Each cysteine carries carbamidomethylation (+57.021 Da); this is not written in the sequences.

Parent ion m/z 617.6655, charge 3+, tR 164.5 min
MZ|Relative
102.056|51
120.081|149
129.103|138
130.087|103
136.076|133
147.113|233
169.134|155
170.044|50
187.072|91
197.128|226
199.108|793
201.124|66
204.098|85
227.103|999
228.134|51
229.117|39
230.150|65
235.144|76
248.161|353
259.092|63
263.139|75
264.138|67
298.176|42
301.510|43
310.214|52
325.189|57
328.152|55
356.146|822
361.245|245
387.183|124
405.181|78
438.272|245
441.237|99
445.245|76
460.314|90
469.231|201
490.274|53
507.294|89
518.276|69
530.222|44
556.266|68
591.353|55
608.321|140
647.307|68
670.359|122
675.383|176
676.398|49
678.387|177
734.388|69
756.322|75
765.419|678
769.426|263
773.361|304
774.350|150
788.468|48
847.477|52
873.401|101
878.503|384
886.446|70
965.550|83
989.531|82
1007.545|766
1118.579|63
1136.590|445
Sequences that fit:
1. TPVFPGAVPVLPAS(ph)PPPK	0.98
PTMs: phosphorylation on S14 | Formula: C86H136N19O24P | Precursor mass error: +0.2 ppm | Intensity explained: 29% | Backbone bonds with an ion: 9 of 17 | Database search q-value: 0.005 | Organism: Gallus gallus | Measured neutral mass: 1849.975 Da | Order not shown by the fragments: T1-P2, P5-A7, P9-V10, P12-S14
Ion assignments: 120.081 (Imm-F), 129.103 (y1-H2O), 130.087 (y1-NH3), 147.113 (y1), 199.108 (b2), 228.134 (internal GAV), 298.176 (b3), 310.214 (internal PVL), 325.189 (internal PGAV), 387.183 (y7++), 438.272 (y4), 445.245 (b4), 507.294 (y5-H3PO4), 670.359 (b7), 675.383 (y7-H3PO4), 769.426 (b8), 773.361 (y7), 788.468 (y8-H3PO4), 886.446 (y8), 965.550 (b10)

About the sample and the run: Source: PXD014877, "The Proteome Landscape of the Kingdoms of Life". Sample details: organism: Gallus gallus; fraction: high-pH fraction 7. The digestion used trypsin. Setup: Q Exactive, HCD.